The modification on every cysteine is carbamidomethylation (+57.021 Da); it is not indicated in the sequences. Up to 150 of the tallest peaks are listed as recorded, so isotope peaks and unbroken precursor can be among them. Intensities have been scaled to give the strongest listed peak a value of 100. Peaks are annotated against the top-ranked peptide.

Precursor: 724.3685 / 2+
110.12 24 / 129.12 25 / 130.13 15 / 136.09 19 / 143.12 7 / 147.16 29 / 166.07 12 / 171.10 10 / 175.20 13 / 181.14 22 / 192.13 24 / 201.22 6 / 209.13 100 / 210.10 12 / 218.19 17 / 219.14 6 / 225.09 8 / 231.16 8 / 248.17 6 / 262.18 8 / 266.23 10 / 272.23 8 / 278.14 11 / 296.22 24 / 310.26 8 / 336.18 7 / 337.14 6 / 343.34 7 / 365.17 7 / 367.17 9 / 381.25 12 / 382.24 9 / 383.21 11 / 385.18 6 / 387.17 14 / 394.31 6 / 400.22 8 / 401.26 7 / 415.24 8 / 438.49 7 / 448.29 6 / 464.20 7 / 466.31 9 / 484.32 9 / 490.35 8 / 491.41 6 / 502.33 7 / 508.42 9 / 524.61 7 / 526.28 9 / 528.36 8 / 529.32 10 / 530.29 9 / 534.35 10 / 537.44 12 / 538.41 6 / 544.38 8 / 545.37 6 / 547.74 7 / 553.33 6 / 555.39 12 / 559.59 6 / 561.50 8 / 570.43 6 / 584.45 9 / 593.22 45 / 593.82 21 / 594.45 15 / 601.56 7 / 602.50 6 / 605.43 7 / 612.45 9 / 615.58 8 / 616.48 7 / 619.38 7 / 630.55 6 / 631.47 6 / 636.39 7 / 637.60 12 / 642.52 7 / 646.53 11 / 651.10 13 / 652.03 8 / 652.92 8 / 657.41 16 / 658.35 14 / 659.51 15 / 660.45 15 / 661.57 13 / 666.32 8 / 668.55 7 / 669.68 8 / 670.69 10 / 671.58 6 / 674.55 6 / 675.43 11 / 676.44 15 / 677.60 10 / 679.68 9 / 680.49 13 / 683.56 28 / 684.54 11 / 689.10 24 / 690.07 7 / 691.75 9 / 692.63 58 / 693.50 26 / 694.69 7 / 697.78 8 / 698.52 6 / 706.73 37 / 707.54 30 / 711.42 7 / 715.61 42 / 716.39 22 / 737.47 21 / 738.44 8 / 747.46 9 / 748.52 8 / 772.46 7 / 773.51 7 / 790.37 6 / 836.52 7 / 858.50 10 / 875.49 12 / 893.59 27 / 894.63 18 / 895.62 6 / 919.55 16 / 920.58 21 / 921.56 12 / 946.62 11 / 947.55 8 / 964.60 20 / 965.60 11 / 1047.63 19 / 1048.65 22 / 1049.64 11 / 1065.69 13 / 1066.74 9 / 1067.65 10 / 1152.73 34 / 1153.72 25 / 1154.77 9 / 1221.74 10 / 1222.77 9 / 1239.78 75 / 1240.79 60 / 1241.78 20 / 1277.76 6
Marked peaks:
  175.20 y1
  262.18 y2
  508.42 y4
  636.39 y5
  737.47 y6
  836.52 y7
  893.59 y8
  964.60 y9
  1065.69 y10
  1152.73 y11
  1239.78 y12
  689.10 y13^2+
  209.13 b2
  296.22 b3
  383.21 b4
  484.32 b5
  555.39 b6
  612.45 b7
  711.42 b8
  343.34 y3-H2O
  490.35 y4-H2O
  619.38 y5-NH3
  946.62 y9-H2O
  1047.63 y10-H2O
  1048.65 y10-NH3
  1221.74 y12-H2O
  278.14 b3-H2O
  365.17 b4-H2O
  466.31 b5-H2O
  181.14 a2
  715.61 precursor-H2O^2+
  110.12 immonium H
  738.44 y6 iso1
  894.63 y8 iso1
  965.60 y9 iso1
  1049.64 y10-NH3 iso1
  1066.74 y10 iso1
  1153.72 y11 iso1
  1222.77 y12-H2O iso1
  1240.79 y12 iso1
First choice: AHSSTAGVTQFVSR
Probability: 0.99
Modifications: none | Formula: C61H98N20O21 | Precursor error: +0.6 ppm | Cleavages seen: 12 of 13 | Source protein: Phosphoglycerate kinase (PGKII, S8FB50) | Residues: 344-357 | Protein's organism: Toxoplasma gondii | Observed mass: 1446.722 Da | Stretches of unproven order: F11-V12

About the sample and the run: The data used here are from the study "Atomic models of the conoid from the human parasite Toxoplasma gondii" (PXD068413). Organism: Toxoplasma gondii. Cryo-EM structures of the Toxoplasma gondii conoid complexes were determined and conoid proteins identified. Proteomics of isolated conoid preparations (gel-separated, pooled sections) supported protein identification; a single run is deposited. Enzymatic digestion was performed using trypsin. Which instrument? Orbitrap Eclipse. Fragment m/z values are accurate only to about 0.5.